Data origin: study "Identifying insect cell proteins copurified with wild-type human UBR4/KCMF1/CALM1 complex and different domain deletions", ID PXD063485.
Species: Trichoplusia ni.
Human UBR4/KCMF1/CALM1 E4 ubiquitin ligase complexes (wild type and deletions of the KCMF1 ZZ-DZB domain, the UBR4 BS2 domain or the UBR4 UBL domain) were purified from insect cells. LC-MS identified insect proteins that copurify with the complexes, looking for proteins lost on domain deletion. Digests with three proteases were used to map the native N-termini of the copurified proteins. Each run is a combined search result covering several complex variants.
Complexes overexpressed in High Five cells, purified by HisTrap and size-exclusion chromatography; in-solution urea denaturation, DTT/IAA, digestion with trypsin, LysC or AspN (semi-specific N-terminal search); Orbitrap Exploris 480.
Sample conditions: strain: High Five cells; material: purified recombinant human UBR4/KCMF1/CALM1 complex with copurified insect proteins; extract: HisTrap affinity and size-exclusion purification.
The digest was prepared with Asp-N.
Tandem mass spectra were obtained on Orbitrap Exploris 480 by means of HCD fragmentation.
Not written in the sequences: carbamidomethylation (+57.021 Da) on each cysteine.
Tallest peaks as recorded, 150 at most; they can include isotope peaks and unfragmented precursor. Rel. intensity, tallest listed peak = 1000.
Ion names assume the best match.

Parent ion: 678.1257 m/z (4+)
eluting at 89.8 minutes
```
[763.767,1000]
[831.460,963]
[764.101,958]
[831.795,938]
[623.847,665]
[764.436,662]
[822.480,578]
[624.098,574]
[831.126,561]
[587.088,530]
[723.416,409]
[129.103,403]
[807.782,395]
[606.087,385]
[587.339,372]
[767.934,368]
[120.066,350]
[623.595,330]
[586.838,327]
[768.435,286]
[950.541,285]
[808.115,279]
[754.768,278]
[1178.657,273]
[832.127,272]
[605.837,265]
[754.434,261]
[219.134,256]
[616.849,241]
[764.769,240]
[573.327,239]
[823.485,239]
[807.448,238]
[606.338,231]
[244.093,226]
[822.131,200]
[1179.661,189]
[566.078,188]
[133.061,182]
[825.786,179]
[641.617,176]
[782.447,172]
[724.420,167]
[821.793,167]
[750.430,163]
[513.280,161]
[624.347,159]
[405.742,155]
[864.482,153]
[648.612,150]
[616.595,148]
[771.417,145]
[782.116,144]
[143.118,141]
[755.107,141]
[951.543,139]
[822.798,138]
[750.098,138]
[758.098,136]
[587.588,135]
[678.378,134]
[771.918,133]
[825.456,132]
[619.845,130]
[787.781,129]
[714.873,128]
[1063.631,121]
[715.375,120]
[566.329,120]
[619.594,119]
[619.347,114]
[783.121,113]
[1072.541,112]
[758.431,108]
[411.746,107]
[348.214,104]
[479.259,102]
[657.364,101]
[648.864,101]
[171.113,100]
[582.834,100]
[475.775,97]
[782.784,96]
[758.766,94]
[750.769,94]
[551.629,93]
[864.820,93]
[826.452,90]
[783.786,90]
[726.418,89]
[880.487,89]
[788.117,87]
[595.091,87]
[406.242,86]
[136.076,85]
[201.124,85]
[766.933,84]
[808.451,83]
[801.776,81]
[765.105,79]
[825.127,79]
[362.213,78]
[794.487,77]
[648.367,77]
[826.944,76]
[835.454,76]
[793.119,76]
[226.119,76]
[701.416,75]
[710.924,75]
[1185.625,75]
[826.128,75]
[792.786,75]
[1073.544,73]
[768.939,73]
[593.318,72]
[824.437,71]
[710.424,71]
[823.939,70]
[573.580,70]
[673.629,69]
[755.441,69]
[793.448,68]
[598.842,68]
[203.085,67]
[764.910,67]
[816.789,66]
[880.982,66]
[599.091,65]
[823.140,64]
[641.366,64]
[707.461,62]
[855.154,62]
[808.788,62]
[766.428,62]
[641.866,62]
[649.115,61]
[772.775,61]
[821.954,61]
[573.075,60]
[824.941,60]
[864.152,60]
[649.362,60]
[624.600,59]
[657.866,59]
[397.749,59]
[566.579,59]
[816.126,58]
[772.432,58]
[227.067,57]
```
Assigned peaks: y1+ at 120.066, y2+ at 219.134, y13++ at 766.428, y14++ at 823.939, y15++ at 880.487, b2+ at 244.093, b4+ at 513.280, b6+ at 723.416, b6++ at 362.213, b7+ at 822.480, b7++ at 411.746, b8+ at 950.541, b8++ at 475.775, b9+ at 1063.631, b10+ at 1178.657, b12++ at 710.424, b13++ at 767.934, b19+++ at 763.767, b20+++ at 807.448, b21+++ at 831.126, b22+++ at 864.152, y2-H2O+ at 201.124, b2-NH3+ at 227.067, b12-H2O++ at 701.416, a7+ at 794.487, parent-H2O++++ at 673.629, Imm-Y at 136.076, b12++ iso1 at 710.924, b6+ iso1 at 724.420, b19+++ iso1 at 764.101, b19+++ iso2 at 764.436, b19+++ iso3 at 764.769, y13++ iso1 at 766.933, b13++ iso1 at 768.435, b13++ iso2 at 768.939, b20+++ iso1 at 807.782, b20+++ iso2 at 808.115, b20+++ iso3 at 808.451, b7+ iso1 at 823.485, y14++ iso1 at 824.437, y14++ iso2 at 824.941, b21+++ iso1 at 831.460, b21+++ iso2 at 831.795, b21+++ iso3 at 832.127, b22+++ iso1 at 864.482, b22+++ iso2 at 864.820, y15++ iso1 at 880.982, b8+ iso1 at 951.543, b10+ iso1 at 1179.661
Match: DQLRPLVQLDKIDYKRLGHMAVT (high)
Precursor error: -2.2 ppm | Backbone bonds with an ion: 13 of 22 | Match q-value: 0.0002 | Protein match: Mediator of RNA polymerase II transcription subunit 18 (LOC113492523, A0A7E5VBX8) | Protein positions: 201-223 | Neutral mass: 2708.474 Da